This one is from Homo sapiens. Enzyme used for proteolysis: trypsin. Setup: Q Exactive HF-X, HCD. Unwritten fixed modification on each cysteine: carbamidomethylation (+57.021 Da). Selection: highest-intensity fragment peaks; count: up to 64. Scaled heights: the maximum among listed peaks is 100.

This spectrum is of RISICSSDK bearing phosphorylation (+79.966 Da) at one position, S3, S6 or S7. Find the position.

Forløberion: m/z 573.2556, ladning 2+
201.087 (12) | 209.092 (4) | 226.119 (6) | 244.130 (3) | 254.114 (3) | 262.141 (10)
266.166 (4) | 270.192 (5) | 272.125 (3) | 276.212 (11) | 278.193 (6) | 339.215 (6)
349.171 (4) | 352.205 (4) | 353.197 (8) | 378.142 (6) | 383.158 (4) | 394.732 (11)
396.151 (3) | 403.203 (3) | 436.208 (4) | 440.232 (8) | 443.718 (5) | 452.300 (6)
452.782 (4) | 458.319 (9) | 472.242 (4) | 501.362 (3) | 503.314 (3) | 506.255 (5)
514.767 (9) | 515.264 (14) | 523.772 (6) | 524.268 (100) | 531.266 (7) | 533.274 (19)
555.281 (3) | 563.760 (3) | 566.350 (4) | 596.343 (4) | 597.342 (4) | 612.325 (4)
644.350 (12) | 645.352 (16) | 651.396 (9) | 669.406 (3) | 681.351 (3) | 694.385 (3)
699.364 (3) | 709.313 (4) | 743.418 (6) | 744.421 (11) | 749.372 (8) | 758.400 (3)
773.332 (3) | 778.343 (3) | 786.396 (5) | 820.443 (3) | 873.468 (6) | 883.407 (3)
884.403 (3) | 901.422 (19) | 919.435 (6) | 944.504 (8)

The site is S3, that is, RIS[Phospho]ICSSDK. Ion evidence (y4 at 436.208 and y6 at 709.313) fits S3, not S6. Evidence: y3 at 349.171, y4 at 436.208 and y6 at 709.313. Fits S3. Does not fit S7.

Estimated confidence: 99%
What each peak is: 262.141 (y2); 349.171 (y3); 436.208 (y4); 709.313 (y6); 270.192 (b2); 244.130 (y2-H2O); 778.343 (y7-H3PO4); 339.215 (b3-H3PO4); 452.300 (b4-H3PO4); 612.325 (b5-H3PO4); 699.364 (b6-H3PO4); 786.396 (b7-H3PO4); 901.422 (b8-H3PO4); 524.268 (precursor-H3PO4++)
Probable co-eluting peptide: EAAEVLQNNR/2 at m/z 572.29, with 201.087 (b2); 272.125 (b3); 403.203 (y3); 531.266 (y4); 644.350 (y5); 743.418 (y6)